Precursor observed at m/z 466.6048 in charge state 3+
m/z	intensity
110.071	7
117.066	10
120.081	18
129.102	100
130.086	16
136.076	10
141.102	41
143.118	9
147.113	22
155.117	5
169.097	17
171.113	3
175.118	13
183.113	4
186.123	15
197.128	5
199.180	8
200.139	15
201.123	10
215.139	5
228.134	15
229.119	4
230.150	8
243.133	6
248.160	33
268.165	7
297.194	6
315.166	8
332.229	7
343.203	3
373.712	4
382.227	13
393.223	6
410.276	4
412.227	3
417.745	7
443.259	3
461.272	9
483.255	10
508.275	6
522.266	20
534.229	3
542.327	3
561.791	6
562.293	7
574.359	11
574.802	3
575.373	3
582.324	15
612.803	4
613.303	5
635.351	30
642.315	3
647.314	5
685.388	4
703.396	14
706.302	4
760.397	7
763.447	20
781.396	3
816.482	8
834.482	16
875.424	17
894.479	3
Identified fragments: 129.102 y1-H2O; 130.086 y1-NH3; 147.113 y1; 268.165 internal-PAV; 315.166 b2; 332.229 y3; 443.259 y4-H2O; 461.272 y4; 483.255 b4; 542.327 y10^2+; 574.359 y5; 582.324 b5; 685.388 y6-H2O; 703.396 y6; 816.482 y7
Best candidate: K[Carbamidomethyl]EPAVLELEGKK
Posterior probability: 45%
Could also be: [Carbamidomethyl]-KEPAVLELEGKK (40%)
Positional isomers that this scan does not fully resolve.
Taxon: Homo sapiens; Neutral mass: 1396.793 Da

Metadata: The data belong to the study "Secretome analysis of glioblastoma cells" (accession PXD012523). Species: Homo sapiens. Conditions of this sample: strain: LN308 glioblastoma cell line; material: conditioned medium (secretome); medium: serum-free DMEM; extract: ethanol-precipitated proteins, tryptic digest. The sample was digested using trypsin. The fragmentation method was HCD, and the measurements were made on Q Exactive.